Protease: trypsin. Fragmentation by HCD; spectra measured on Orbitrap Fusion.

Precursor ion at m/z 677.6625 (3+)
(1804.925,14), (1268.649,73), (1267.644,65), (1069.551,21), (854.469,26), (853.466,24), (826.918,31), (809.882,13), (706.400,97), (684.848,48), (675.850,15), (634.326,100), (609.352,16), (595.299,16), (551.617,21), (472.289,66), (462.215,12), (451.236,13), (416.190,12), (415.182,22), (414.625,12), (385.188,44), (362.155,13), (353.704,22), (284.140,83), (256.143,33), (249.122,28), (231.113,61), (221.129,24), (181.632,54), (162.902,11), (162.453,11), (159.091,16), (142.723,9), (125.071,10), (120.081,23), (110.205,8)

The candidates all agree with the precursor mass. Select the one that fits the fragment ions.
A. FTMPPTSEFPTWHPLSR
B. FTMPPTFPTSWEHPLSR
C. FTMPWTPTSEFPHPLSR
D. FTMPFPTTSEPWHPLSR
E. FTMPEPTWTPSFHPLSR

C, which is FTMPWTPTSEFPHPLSR. b and y ions matched: 3 for A, 3 for B, 10 for C, 3 for D and 3 for E.

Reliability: confident
Ion assignments: 634.326 (y11++) | 706.400 (y6) | 284.140 (PW internal) | 1268.649 (y11 M+1) | 472.289 (y4) | 1267.644 (y11) | 231.113 (b2-H2O) | 684.848 (y12++) | 385.188 (PWT internal) | 256.143 (PW-CO internal) | 249.122 (b2) | 854.469 (y7 M+1) | 853.466 (y7) | 221.129 (a2) | 120.081 (imm. F) | 353.704 (y6++) | 415.182 (MPW internal) | 1069.551 (y9) | 159.091 (imm. W) | 609.352 (y5) | 675.850 (y12-H2O++) | 362.155 (b3-H2O)